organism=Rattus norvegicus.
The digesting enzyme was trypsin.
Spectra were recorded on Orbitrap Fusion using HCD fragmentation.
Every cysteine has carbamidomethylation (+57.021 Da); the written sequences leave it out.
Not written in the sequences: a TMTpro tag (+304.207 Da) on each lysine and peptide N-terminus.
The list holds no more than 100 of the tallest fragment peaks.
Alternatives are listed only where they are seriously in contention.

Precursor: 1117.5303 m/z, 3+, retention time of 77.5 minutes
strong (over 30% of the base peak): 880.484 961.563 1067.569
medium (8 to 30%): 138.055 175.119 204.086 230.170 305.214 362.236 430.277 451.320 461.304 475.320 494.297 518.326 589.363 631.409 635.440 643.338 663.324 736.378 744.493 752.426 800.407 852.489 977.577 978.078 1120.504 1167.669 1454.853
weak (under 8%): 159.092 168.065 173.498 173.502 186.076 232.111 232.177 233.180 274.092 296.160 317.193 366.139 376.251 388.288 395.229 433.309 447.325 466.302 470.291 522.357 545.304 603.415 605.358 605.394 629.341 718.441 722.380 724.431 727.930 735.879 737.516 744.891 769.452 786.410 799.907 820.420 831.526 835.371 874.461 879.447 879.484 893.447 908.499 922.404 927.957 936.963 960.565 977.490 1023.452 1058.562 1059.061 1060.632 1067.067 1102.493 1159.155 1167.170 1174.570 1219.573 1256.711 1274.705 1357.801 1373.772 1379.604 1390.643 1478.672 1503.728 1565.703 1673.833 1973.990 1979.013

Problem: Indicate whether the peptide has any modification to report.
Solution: No, none to report.

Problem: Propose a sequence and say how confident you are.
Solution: KSDCGEWQWSVCVPTSGDCGLGTR (confidence 0.99)

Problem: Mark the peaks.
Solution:
  159.092 imm(W)
  175.119 y1
  305.214 cleaved tag
  470.291 b3²⁺
  643.338 b6²⁺
  663.324 y6
  736.378 b7²⁺
  737.516 b1
  800.407 b8²⁺
  835.371 y8
  893.447 b9²⁺
  922.404 y9
  927.957 b10-H2O²⁺
  936.963 b10²⁺
  977.490 b11-H2O²⁺
  1023.452 y10
  1102.493 y11-H2O
  1120.504 y11
  1219.573 y12
  1379.604 y13
  1478.672 y14
  1565.703 y15

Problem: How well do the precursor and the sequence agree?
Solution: Expected m/z 1117.5331; deviation -2.5 ppm.

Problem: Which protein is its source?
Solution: Pleiotrophin (Ptn, P63090), residues 44 to 67.

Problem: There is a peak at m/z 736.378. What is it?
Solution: m/z 736.378 corresponds to b7²⁺, i.e. the first 7 residues (KSDCGEW), charge 2+.